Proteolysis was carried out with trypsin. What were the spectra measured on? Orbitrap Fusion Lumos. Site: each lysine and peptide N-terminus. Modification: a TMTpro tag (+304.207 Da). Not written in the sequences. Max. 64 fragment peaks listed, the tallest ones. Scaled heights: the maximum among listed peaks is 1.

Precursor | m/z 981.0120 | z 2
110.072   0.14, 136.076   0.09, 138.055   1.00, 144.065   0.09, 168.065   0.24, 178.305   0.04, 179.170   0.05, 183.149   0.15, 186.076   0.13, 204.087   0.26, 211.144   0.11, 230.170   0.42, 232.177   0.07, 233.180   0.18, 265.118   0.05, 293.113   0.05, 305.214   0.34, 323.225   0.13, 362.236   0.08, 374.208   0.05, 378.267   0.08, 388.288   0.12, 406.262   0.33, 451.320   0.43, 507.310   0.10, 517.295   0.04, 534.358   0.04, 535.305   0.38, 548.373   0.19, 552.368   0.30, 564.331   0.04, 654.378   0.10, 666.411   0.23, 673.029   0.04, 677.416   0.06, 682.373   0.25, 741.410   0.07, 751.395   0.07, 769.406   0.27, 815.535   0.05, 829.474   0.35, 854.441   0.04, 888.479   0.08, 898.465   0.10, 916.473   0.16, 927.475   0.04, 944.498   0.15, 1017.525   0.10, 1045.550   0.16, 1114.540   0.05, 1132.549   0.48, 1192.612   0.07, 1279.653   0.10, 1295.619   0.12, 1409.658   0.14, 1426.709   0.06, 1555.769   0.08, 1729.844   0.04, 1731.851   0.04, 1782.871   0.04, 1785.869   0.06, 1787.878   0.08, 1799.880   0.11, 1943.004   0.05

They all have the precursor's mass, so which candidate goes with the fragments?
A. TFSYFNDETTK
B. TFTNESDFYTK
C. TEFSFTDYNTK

Option: C; peptide: TEFSFTDYNTK. Matched b and y ion counts: 5 for A, 6 for B and 19 for C.

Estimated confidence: firm
Assignments: 451.320: y1 +K; 552.368: y2 +T; 666.411: y3 +N; 829.474: y4 +Y; 944.498: y5 +D; 1045.550: y6 +T; 1192.612: y7 +F; 1279.653: y8 +S; 1426.709: y9 +F; 1555.769: y10 +E; 406.262: b1 +T; 535.305: b2 +E; 682.373: b3 +F; 769.406: b4 +S; 916.473: b5 +F; 1017.525: b6 +T; 1132.549: b7 +D; 1295.619: b8 +Y; 1409.658: b9 +N; 534.358: y2-H2O; 927.475: y5-NH3; 517.295: b2-H2O; 751.395: b4-H2O; 898.465: b5-H2O; 1114.540: b7-H2O; 378.267: a1; 507.310: a2; 654.378: a3; 741.410: a4; 888.479: a5; 136.076: imm(Y); 305.214: intact tag